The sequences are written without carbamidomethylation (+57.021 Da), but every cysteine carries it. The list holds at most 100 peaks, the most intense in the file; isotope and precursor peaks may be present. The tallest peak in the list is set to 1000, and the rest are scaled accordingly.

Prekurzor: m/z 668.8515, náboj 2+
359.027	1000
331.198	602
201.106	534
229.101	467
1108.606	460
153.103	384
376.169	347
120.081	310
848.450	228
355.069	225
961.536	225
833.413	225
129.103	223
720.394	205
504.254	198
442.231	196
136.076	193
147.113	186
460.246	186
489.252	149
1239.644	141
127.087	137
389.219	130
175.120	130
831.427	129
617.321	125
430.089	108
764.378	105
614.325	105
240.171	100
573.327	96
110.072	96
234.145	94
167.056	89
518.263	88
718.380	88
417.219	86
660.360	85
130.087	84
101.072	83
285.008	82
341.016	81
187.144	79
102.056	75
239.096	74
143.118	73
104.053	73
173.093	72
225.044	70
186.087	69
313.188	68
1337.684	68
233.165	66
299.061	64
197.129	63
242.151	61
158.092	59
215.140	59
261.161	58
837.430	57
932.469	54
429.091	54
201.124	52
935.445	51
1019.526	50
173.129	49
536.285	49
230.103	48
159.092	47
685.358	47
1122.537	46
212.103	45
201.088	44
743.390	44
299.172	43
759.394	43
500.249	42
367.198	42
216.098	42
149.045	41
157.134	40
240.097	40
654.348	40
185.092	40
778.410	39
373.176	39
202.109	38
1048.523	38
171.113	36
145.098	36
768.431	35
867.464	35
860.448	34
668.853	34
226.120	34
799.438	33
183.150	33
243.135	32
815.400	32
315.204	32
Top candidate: PMFLQFIEPSK
How sure: 99%
Modifications: none
Precursor mass error: -0.9 ppm
Share of listed intensity explained: 51%
Bond coverage: 10 of 10
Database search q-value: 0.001
From protein: Uridine kinase (udk, A0A0M7DEK2)
Location: 220-230
Protein's organism: Enterobacter cloacae
Measured neutral mass: 1335.688 Da
Fragment assignments:
immonium Q	101.072
immonium E	102.056
immonium M	104.053
immonium F	120.081
y1-H2O	129.103
y1-NH3	130.087
y1	147.113
internal PS	185.092
a2	201.106
a2 M+1	202.109
internal IE-CO	215.140
b2	229.101
b2 M+1	230.103
internal FL-CO	233.165
y2	234.145
internal LQ	242.151
internal IE	243.135
internal FL	261.161
y3-H2O	313.188
y3	331.198
b3	376.169
internal FLQ	389.219
y4-H2O	442.231
y4	460.246
b4	489.252
internal QFIE	518.263
internal FLQF	536.285
y5	573.327
precursor^2	668.853
y6	720.394
b6	764.378
y7-NH3	831.427
y7	848.450
b7-NH3	860.448
y8	961.536
y9	1108.606
y10	1239.644

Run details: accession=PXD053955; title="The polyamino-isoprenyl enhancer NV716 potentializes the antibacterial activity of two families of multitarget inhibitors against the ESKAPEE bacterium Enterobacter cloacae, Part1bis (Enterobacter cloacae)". Biological source: Enterobacter cloacae. Sample conditions: strain: ATCC 23355; material: cell lysate; extract: streptavidin enrichment of click-labelled proteins. Digestion was done with trypsin. Spectra from Q Exactive Plus. The peak lists were processed by MaxQuant, which moves fragments of known charge to their 1+ m/z.